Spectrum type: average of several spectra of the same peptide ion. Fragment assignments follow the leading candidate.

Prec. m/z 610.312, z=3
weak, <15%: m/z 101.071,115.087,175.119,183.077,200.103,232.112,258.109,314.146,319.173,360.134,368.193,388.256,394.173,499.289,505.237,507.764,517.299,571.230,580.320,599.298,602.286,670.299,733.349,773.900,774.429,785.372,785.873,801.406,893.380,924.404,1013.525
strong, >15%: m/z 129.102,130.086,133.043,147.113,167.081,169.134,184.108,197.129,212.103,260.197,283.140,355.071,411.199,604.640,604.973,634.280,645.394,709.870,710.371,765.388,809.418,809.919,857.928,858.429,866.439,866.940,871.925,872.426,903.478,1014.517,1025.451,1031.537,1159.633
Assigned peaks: 147.113 y(1) +K, 260.197 y(2) +I, 388.256 y(3) +Q, 517.299 y(4) +E, 645.394 y(5) +K, 774.429 y(6) +E, 903.478 y(7) +E, 1031.537 y(8) +Q, 1159.633 y(9) +K, 580.320 y(9)^2, 709.870 y(11)^2 +C[Carbamidomethyl]V, 773.900 y(12)^2 +Q, 809.418 y(13)^2 +A, 866.439 y(14)^2 +N, 212.103 b(2) +PN, 283.140 b(3) +A, 411.199 b(4) +Q, 571.230 b(5) +C[Carbamidomethyl], 670.299 b(6) +V, 785.372 b(13)^2, 129.102 y(1)-18, 130.086 y(1)-17, 499.289 y(4)-18, 1013.525 y(8)-18, 1014.517 y(8)-17, 507.764 y(8)-17^2, 765.388 y(12)-17^2, 857.928 y(14)-17^2, 394.173 b(4)-17, 184.108 a(2), 604.640 prec-17^3, 200.103 int. AQ, 258.109 int. QE, 314.146 int. NAQ, 360.134 int. AQC[Carbamidomethyl], 101.071 Q immonium, 133.043 C(cam) immonium, 604.973 prec-17^3 isotope, 710.371 y(11)^2 isotope, 785.873 b(13)^2 isotope, 809.919 y(13)^2 isotope, 858.429 y(14)-17^2 isotope, 866.940 y(14)^2 isotope
Call: PNAQC[Carbamidomethyl]VKQEEKEQIK
Probability: 99%
Chemical formula: C76H129N23O27S
Calculated mass: 1827.9149 Da
Share of listed intensity explained: 78%

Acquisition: Sample origin: Homo sapiens. Spectra were acquired by HCD fragmentation.